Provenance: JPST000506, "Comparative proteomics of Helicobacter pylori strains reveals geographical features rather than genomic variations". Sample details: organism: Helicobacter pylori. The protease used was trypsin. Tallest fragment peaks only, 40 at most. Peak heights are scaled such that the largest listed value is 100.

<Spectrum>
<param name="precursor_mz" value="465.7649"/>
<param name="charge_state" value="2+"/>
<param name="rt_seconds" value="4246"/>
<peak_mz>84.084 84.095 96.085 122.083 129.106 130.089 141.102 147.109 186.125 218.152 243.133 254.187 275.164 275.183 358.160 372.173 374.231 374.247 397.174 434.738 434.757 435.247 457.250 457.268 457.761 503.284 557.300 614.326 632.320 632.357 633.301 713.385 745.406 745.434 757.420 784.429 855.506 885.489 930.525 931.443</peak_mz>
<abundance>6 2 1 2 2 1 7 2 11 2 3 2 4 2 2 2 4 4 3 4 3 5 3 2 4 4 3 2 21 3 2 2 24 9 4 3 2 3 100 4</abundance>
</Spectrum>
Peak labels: 186.125 (b1), 218.152 (y2), 358.160 (EEV internal), 457.250 (p-NH3(2+)), 503.284 (y5), 557.300 (b4), 614.326 (y6-H2O), 632.320 (y6), 713.385 (b6), 745.406 (y7), 784.429 (b7), 930.525 (p)
Potential peptides: {"[Carbamidomethyl]-KLEEVGAK": "60%", "K[Carbamidomethyl]LEEVGAK": "30%"}
Localization is not certain.
Measured neutral mass: 929.515 Da